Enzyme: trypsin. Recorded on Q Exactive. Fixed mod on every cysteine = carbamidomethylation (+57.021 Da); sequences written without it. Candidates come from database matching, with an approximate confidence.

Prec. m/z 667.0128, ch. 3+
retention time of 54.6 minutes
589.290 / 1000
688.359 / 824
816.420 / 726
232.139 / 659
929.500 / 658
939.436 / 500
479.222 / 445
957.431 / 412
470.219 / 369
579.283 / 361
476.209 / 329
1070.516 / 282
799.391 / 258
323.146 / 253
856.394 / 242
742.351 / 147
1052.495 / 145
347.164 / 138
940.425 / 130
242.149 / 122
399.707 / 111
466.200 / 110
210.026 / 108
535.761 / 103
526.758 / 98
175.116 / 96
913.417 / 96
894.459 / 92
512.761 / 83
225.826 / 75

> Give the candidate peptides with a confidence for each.
1. AHQEIYNTLLQVLEDGR: almost certain, 99%

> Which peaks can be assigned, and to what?
ion	m/z
y5	589.29
y6	688.36
y7	816.42
y2	232.14
y8	929.50
b8-H2O	939.44
b8²⁺	479.22
b8	957.43
b8-H2O²⁺	470.22
b5	579.28
y4	476.21
b9	1070.52
y7-NH3	799.39
b7	856.39
b6	742.35
b9-H2O	1052.50
y3	347.16
b8-NH3	940.43
internal-LQ	242.15
y7-H2O²⁺	399.71
b4	466.20
b9²⁺	535.76
b9-H2O²⁺	526.76
y1	175.12